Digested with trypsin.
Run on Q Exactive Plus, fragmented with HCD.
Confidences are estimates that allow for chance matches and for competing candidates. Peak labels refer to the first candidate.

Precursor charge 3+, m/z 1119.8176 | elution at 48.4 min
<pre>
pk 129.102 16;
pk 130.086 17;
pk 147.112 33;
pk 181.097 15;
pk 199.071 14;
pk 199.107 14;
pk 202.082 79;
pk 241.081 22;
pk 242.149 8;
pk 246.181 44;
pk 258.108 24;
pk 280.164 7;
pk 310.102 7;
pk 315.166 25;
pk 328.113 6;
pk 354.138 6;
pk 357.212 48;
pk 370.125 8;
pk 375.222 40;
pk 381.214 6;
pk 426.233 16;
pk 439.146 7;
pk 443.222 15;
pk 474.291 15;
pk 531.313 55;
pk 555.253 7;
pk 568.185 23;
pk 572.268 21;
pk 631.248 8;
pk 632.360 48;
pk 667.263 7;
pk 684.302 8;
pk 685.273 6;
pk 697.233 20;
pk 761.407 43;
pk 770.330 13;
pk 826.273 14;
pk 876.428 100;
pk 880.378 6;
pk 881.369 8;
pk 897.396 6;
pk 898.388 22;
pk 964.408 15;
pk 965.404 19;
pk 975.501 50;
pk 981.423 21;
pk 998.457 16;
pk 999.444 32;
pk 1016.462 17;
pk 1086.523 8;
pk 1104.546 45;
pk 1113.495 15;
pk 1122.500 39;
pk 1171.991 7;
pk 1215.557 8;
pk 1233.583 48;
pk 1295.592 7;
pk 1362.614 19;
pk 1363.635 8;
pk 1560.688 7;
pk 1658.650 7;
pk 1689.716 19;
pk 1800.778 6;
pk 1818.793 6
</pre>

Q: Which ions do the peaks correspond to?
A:
ion	m/z
y1-H2O	129.102
y1-NH3	130.086
y1	147.112
internal TP-H2O	181.097
internal TP	199.107
b2	202.082
internal IQ	242.149
y2	246.181
internal QE	258.108
b3	315.166
y3-H2O	357.212
y3	375.222
internal PTVQ	426.233
b4	443.222
y4	474.291
y5	531.313
b5	572.268
y6	632.360
y7	761.407
b7-NH3	770.330
y8	876.428
b8-H2O	897.396
b8-NH3	898.388
y9	975.501
b9-H2O	998.457
b9-NH3	999.444
b9	1016.462
y10-H2O	1086.523
y10	1104.546
y20-H3PO4²⁺	1122.500
y11	1233.583
y12	1362.614
y14-H3PO4	1560.688
y14	1658.650
y15-H3PO4	1689.716
y16-H3PO4	1818.793

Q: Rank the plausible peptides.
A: SNIQENTQTPTVQEES[Phospho]EEEEVDETGVEVK
How sure: 85%
Competing matches: SNIQENTQTPT[Phospho]VQEESEEEEVDETGVEVK (prob. 10%)
Same sequence; the site is what is uncertain.